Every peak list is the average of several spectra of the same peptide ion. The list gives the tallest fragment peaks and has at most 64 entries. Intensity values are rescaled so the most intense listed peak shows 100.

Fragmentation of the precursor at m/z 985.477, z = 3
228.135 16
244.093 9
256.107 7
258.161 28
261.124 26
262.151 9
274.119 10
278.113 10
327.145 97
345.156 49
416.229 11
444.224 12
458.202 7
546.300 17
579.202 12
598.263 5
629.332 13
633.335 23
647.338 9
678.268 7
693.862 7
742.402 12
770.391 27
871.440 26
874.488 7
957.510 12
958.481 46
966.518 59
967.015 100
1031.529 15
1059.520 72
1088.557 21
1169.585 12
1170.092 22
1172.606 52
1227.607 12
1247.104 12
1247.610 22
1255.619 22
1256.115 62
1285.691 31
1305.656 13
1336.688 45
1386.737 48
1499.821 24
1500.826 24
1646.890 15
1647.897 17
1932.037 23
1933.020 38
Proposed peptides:
1) ASWVGDYN[Deamidated]EPSTFLTLLTSTHSGNISR | 0.99
Monoisotopic mass: 2953.4094 Da
Explained intensity: 83%
Bond coverage: 19 of 26
Protein: Periplasmic murein peptide-binding protein MppA (mppA, P77348)
Order taken from the database: A1-W3, N8-E9, P10-S11, G23-I25, S26-R27
Fragment ions: internal-NI = 228.135, internal-SW-H2O = 256.107, y2 = 262.151, internal-SW = 274.119, b3-H2O = 327.145, b3 = 345.156, a4 = 416.229, b4 = 444.224, internal-WVGD = 458.202, y5 = 546.300, b6-H2O = 598.263, y6 = 633.335, internal-PSTFLT = 647.338, y13++ = 693.862, y7 = 770.391, y8 = 871.440, y16++ = 874.488, y18-H2O++ = 957.510, y9 = 958.481, y18++ = 966.518, y18++ isotope = 967.015, y10 = 1059.520, y20++ = 1088.557, y21++ = 1170.092, y11 = 1172.606, y22++ = 1227.607, y23-H2O++ = 1247.104, y23-NH3++ = 1247.610, y23++ = 1256.115, y12 = 1285.691, y24++ = 1305.656, y13 = 1386.737, y14 = 1499.821, y14 isotope = 1500.826, y15 = 1646.890, y15 isotope = 1647.897, y18 = 1932.037, y18 isotope = 1933.020

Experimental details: organism=Escherichia coli. The technique used to fragment the peptides was HCD.